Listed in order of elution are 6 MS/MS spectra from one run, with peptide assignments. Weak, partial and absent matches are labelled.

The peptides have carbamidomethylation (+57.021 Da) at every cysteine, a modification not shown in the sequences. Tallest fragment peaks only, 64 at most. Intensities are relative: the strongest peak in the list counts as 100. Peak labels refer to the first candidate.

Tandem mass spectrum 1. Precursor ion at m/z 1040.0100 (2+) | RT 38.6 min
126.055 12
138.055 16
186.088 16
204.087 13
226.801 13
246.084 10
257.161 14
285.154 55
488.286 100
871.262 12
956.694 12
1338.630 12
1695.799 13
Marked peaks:
y4	488.29
y11	1338.63
y14 +TQQ	1695.80
b2 +NA	186.09
b3 +V	285.15
a3	257.16
Best match: NAVVTQQDLDDTYQPPFK
How sure: 0.90
Monoisotopic mass: 2077.9956 Da
Intensity explained: 71%
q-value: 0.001
Specificity: one end was not made by the enzyme

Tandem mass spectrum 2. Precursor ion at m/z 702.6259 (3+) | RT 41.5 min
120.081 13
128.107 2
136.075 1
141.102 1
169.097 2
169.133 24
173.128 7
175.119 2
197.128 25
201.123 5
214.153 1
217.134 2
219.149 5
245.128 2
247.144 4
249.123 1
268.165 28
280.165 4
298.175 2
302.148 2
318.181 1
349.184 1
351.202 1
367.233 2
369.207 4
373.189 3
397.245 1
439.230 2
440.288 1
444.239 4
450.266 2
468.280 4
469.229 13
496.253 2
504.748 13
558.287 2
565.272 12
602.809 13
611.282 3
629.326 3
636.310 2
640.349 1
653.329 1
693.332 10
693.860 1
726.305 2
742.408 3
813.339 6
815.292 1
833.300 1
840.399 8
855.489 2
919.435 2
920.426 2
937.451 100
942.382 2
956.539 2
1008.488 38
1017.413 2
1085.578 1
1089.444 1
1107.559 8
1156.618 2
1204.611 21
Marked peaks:
y1 +R	175.12
y3 +YT	439.23
y5 +GD	611.28
y6 +N(+0.98)	726.31
y7 +S	813.34
y8 +E	942.38
y9 +F	1089.44
b8	833.30
b10 +LA	1017.41
b8-H2O	815.29
immonium F	120.08
immonium Y	136.08
Best match: FGDGPDDELAFESN(+0.98)GDYTR
How sure: 0.90
Monoisotopic mass: 2104.8498 Da
Intensity explained: 8%
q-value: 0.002

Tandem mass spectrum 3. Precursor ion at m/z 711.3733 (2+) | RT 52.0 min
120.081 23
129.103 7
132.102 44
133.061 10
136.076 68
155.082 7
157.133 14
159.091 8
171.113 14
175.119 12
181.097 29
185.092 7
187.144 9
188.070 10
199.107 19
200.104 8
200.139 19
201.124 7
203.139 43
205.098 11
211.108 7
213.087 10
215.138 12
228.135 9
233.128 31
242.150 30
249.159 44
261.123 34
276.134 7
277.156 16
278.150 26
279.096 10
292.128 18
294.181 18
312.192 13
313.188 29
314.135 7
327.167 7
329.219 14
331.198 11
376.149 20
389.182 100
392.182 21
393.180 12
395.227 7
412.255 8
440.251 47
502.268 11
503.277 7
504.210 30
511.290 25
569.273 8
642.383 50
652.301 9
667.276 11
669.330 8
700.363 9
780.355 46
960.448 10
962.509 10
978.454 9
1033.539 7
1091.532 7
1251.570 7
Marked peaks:
y1 +L	132.10
y2 +A	203.14
y3 +Q	331.20
y6 +PTL	642.38
b2 +IY	277.16
b3 +D	392.18
b5 +PY	652.30
b6 +Q	780.36
b8 +PT	978.45
b9 +L	1091.53
y3-H2O	313.19
b8-H2O	960.45
a2	249.16
PTL-H2O internal	294.18
PTL internal	312.19
QPT internal	327.17
YDP internal	376.15
PYQ internal	389.18
QPTL internal	440.25
DPYQ internal	504.21
PTLQA internal	511.29
PYQPTL internal	700.36
immonium Y	136.08
Best match: IYDPYQPTLQAL
How sure: 0.99
Monoisotopic mass: 1420.7238 Da
Intensity explained: 56%
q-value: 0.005
Specificity: one end was not made by the enzyme

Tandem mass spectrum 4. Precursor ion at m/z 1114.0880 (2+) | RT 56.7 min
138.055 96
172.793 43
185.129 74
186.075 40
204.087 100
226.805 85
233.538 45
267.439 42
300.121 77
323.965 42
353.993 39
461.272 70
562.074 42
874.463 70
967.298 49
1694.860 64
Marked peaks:
y5	461.27
y8 +WQV	874.46
b2 +LA	185.13
PSD internal	300.12
Best match: LALPSDATELN(+0.98)QVWQVGSAVK
How sure: 0.35
Not ruled out: LALPSDATELNQVWQVGSAVK isolated at M+1 (0.20); LALPSDATELNQ(+0.98)VWQVGSAVK (0.05)
The 1 Da shift has two readings: isotope or deamidation.

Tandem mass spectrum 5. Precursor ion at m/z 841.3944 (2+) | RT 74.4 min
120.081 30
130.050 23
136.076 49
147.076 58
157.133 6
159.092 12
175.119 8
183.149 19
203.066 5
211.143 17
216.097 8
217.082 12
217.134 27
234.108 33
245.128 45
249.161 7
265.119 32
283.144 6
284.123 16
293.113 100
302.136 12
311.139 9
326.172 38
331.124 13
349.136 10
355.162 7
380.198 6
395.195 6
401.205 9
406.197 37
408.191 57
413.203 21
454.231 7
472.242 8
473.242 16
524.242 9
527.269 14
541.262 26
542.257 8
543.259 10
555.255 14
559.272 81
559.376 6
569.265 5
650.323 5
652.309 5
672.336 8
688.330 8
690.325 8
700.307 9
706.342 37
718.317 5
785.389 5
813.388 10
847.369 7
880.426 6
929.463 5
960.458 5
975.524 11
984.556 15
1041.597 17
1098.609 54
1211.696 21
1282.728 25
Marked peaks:
y1 +Q	147.08
y2 +S	234.11
y3 +D	349.14
y5 +PL	559.27
y6 +F	706.34
b2 +YE	293.11
b3 +L	406.20
b4 +Y	569.27
b6 +PF	813.39
y1-NH3	130.05
y2-H2O	216.10
y2-NH3	217.08
y3-H2O	331.12
y5-H2O	541.26
y6-H2O	688.33
a2	265.12
a6	785.39
PL-CO internal	183.15
DS internal	203.07
PL internal	211.14
PF-CO internal	217.13
PF internal	245.13
FY-CO internal	283.14
FY internal	311.14
PLD internal	326.17
YPF internal	408.19
PLDS internal	413.20
FPLD internal	473.24
PFYFP internal	652.31
immonium F	120.08
immonium Y	136.08
Best match: YELYPFYFPLDSQ
How sure: 0.99
Monoisotopic mass: 1680.7712 Da
Intensity explained: 70%
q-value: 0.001
Specificity: one end was not made by the enzyme

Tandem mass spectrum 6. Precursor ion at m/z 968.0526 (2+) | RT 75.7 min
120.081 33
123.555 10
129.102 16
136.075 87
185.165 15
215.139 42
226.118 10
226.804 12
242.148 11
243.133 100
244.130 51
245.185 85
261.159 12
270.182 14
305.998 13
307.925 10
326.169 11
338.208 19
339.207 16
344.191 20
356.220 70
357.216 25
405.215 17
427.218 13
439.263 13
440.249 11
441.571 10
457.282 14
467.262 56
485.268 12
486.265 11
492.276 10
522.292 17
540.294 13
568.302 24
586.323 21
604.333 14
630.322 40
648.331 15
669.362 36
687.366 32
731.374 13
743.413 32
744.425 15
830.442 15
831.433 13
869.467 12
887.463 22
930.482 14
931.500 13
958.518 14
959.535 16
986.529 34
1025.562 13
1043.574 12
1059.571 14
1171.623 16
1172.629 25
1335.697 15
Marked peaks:
y2 +IL	245.19
b2 +EL	243.13
b3 +L	356.22
b5 +FT	604.33
b9	930.48
b10 +L	1043.57
b11 +Q	1171.62
b3-H2O	338.21
b4-H2O	485.27
b5-H2O	586.32
b6-H2O	687.37
b10-H2O	1025.56
a2	215.14
precursor-NH3++	959.54
PGA internal	226.12
LQ internal	242.15
SGV internal	244.13
LF internal	261.16
GVI internal	270.18
LQY internal	405.22
PGALQ internal	467.26
PGALQY internal	630.32
immonium F	120.08
immonium Y	136.08
Best match: ELLFTTPGALQYLSGVIL
How sure: 0.90
Monoisotopic mass: 1934.0765 Da
Intensity explained: 58%
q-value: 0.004
Specificity: one end was not made by the enzyme

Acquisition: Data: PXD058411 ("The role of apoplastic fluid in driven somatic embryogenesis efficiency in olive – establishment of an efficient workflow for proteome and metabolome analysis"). The origin of the sample is Olea europaea subsp. europaea. Conditions of this sample: strain: cultivar Galega vulgar, embryogenic line; material: conditioned culture medium (secretome). Proteins were cut into peptides with trypsin. The experiment used Orbitrap Exploris 240 as its mass spectrometer.